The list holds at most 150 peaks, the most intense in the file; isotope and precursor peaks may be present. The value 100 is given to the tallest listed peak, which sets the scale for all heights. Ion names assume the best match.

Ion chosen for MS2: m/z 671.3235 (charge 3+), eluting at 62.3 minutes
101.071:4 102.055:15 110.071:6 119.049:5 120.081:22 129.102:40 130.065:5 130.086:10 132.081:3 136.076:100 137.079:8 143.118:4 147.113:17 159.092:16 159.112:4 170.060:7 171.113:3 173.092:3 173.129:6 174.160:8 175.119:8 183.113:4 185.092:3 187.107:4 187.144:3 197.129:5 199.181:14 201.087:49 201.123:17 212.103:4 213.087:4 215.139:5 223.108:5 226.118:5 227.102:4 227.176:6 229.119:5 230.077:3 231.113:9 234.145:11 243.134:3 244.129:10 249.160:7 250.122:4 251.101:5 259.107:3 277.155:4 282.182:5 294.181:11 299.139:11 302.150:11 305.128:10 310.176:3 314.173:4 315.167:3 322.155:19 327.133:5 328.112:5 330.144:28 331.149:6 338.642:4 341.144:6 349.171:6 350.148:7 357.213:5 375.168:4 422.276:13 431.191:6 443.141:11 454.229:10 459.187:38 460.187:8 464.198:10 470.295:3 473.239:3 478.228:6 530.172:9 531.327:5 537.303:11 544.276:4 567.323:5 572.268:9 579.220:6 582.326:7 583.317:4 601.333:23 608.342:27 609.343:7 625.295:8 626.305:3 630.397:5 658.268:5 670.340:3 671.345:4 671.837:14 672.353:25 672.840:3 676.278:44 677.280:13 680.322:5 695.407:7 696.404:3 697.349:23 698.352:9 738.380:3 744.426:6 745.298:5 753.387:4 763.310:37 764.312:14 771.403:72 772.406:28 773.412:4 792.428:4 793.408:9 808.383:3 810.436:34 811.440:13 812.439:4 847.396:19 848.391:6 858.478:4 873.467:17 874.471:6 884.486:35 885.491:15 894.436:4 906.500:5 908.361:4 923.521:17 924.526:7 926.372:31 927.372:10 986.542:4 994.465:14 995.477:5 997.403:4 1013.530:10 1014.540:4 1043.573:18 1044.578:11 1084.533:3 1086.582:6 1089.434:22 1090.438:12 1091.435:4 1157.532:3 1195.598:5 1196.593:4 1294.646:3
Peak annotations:
147.113: y1+ +K
234.145: y2+ +S
349.171: y3+ +D
464.198: y4+ +D
579.220: y5+ +D
676.278: y6+ +P
338.642: y6++
763.310: y7+ +S
926.372: y8+ +Y
1089.434: y9+ +Y
229.119: b2+ +DL
357.213: b3+ +K
697.349: b6+ +PEN
810.436: b7+ +L
923.521: b8+ +L
1086.582: b9+ +Y
129.102: y1-H2O+
130.086: y1-NH3+
658.268: y6-H2O+
745.298: y7-H2O+
908.361: y8-H2O+
680.322: b6-NH3+
792.428: b7-H2O+
793.408: b7-NH3+
906.500: b8-NH3+
201.123: a2+
328.112: PDD internal
341.144: PEN internal
443.141: PDDD internal
454.229: PENL internal
530.172: PDDDS internal
102.055: immonium E
136.076: immonium Y
137.079: immonium Y isotope
677.280: y6+ isotope
698.352: b6+ isotope
764.312: y7+ isotope
811.440: b7+ isotope
812.439: b7+ 2nd isotope
924.526: b8+ isotope
927.372: y8+ isotope
1090.438: y9+ isotope
1091.435: y9+ 2nd isotope
Proposed peptide: DLKPENLLYYSPDDDSK, probability 99%
Mods: none | Elemental formula: C89H134N20O33 | Mass error: +3.2 ppm | Matched intensity: 40% | Order not shown by the fragments: D1-L2, P4-N6

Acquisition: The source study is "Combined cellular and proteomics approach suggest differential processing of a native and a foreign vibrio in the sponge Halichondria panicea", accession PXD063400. Sample conditions: organism: Halichondria panicea; material: dissociated sponge cells. The digest was prepared with trypsin. The mass spectrometer used was Q Exactive Plus, with HCD as the fragmentation method.